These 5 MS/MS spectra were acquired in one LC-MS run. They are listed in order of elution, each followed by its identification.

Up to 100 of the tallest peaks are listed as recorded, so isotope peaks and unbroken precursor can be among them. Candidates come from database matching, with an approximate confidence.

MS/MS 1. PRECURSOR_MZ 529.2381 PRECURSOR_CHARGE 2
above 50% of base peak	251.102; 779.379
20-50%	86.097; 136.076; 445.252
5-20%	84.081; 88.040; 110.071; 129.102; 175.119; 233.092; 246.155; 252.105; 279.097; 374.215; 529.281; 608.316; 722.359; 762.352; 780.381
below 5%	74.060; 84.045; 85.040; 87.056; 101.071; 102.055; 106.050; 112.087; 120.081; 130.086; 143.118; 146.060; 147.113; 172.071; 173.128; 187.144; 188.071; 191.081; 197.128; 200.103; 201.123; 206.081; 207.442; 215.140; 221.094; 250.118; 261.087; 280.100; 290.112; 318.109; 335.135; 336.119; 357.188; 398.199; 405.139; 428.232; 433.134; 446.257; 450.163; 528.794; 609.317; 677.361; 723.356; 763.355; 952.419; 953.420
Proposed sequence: DYGNYAQAR
Reliability: high, 99%
Calculated monoisotopic mass: 1056.4625 Da
Matched intensity: 77%
Identified fragments:
84.045: imm. Q-NH3
87.056: imm. N
88.040: a(1)
101.071: imm. Q
112.087: imm. R-NH3
136.076: imm. Y
172.071: internal GN
175.119: y(1)
200.103: internal AQ
221.094: internal YG
246.155: y(2)
251.102: a(2)
252.105: a(2) iso1
261.087: b(2)-H2O
279.097: b(2)
280.100: b(2) iso1
318.109: b(3)-H2O
335.135: internal YGN
336.119: b(3)
357.188: y(3)-NH3
374.215: y(3)
433.134: b(4)-NH3
445.252: y(4)
446.257: y(4) iso1
450.163: b(4)
608.316: y(5)
609.317: y(5) iso1
722.359: y(6)
762.352: y(7)-NH3
763.355: y(7)-NH3 iso1
779.379: y(7)
780.381: y(7) iso1

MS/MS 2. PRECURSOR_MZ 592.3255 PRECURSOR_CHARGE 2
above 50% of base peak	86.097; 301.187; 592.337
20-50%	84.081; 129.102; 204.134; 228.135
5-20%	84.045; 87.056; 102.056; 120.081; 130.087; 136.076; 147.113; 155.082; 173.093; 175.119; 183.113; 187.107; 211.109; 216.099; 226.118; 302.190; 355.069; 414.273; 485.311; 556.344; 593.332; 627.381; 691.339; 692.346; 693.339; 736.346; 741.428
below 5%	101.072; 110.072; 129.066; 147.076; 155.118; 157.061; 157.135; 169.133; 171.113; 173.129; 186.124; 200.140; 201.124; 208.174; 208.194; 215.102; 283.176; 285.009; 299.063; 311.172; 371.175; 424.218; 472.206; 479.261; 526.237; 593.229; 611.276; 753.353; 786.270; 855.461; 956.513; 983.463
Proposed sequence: LNTNNAAALPGK
Reliability: high, 99%
Calculated monoisotopic mass: 1182.6357 Da
Matched intensity: 60%
Identified fragments:
84.081: imm. K-NH3
86.097: imm. L/I
87.056: imm. N
129.102: y(1)-H2O
130.087: y(1)-NH3
147.113: y(1)
155.082: internal PG
186.124: y(2)-H2O
187.107: y(2)-NH3
200.140: a(2)
204.134: y(2)
211.109: b(2)-NH3
216.099: internal NT
228.135: b(2)
283.176: y(3)-H2O
301.187: y(3)
302.190: y(3) iso1
311.172: b(3)-H2O
414.273: y(4)
485.311: y(5)
556.344: y(6)
611.276: b(6)-NH3
627.381: y(7)
741.428: y(8)
753.353: b(8)-NH3
855.461: y(9)
956.513: y(10)

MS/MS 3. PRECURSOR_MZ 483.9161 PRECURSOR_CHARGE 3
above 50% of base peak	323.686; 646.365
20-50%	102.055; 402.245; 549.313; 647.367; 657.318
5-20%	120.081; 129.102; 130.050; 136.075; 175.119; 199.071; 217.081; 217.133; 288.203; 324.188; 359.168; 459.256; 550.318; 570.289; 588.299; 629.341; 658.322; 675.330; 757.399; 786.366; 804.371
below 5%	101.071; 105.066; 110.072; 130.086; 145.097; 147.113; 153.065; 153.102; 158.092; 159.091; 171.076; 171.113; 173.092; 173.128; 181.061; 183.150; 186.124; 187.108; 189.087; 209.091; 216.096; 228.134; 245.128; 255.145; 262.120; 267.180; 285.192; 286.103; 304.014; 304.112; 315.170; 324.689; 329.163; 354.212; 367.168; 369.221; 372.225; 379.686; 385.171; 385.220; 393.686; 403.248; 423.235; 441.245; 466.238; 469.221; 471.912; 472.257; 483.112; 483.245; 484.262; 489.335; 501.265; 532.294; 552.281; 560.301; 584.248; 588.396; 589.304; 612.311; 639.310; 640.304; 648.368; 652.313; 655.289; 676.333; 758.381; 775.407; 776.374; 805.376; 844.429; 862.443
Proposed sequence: KGVSSESEPFNLR
Reliability: high, 99%
Calculated monoisotopic mass: 1448.7260 Da
Matched intensity: 88%
Identified fragments:
102.055: imm. E
120.081: imm. F
158.092: y(1)-NH3
175.119: y(1)
186.124: b(2)
187.108: internal VS
189.087: internal SE-CO
199.071: internal SE-H2O
217.081: internal SE
217.133: internal PF-CO
228.134: internal NL
245.128: internal PF
262.120: internal FN
267.180: b(3)-H2O
285.192: b(3)
286.103: internal SSE-H2O
288.203: y(2)
304.112: internal SSE
315.170: y(5)-NH3++
323.686: y(5)++
324.188: y(5)++ iso1
324.689: y(5)++ iso2
329.163: b(7)-H2O++
354.212: b(4)-H2O
359.168: internal PFN
372.225: b(4)
385.220: y(3)-NH3
393.686: b(8)-H2O++
402.245: y(3)
403.248: y(3) iso1
441.245: b(5)-H2O
459.256: b(5)
472.257: internal PFNL
549.313: y(4)
550.318: y(4) iso1
560.301: a(6)
570.289: b(6)-H2O
588.299: b(6)
589.304: b(6) iso1
629.341: y(5)-NH3
646.365: y(5)
647.367: y(5) iso1
648.368: y(5) iso2
652.313: y(12)-H2O++
657.318: b(7)-H2O
658.322: b(7)-H2O iso1
675.330: b(7)
676.333: b(7) iso1
757.399: y(6)-H2O
758.381: y(6)-NH3
775.407: y(6)
776.374: a(8)
786.366: b(8)-H2O
804.371: b(8)
805.376: b(8) iso1
844.429: y(7)-H2O
862.443: y(7)

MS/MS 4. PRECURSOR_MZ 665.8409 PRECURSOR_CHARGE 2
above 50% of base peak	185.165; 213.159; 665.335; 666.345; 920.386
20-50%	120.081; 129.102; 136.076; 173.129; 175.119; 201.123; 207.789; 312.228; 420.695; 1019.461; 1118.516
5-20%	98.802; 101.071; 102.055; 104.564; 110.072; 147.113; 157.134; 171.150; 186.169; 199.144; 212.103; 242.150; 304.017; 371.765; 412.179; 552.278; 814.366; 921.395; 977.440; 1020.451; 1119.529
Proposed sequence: VIVVGEDDEVEK
Reliability: fairly high, 90%
Calculated monoisotopic mass: 1329.6664 Da
Matched intensity: 53%
Identified fragments:
102.055: imm. E
129.102: y(1)-H2O
147.113: y(1)
171.150: internal VV-CO
185.165: a(2)
186.169: a(2) iso1
199.144: internal VV
213.159: b(2)
312.228: b(3)
920.386: y(8)
921.395: y(8) iso1
1019.461: y(9)
1118.516: y(10)
1119.529: y(10) iso1

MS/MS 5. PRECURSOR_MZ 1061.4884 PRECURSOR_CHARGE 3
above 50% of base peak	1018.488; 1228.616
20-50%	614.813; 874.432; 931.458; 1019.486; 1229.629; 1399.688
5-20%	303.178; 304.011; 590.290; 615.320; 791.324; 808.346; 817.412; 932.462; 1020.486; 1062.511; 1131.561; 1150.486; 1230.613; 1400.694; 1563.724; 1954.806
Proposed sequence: KTDEYGNPMNQVDQYGNPISGGGGLTGEAGR
Reliability: fairly high, 90%
Calculated monoisotopic mass: 3181.4371 Da
Matched intensity: 93%
Identified fragments:
303.178: y(3)
590.290: y(6)
614.813: y(14)++
615.320: y(14)++ iso1
791.324: b(7)-NH3
808.346: b(7)
817.412: y(9)
874.432: y(10)
931.458: y(11)
932.462: y(11) iso1
1018.488: y(12)
1019.486: y(12) iso1
1020.486: y(12) iso2
1131.561: y(13)
1150.486: b(10)
1228.616: y(14)
1229.629: y(14) iso1
1399.688: y(16)
1400.694: y(16) iso1
1954.806: b(17)

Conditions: Proteolysis: trypsin. The instrument in this experiment was Q Exactive HF; ions were fragmented by HCD.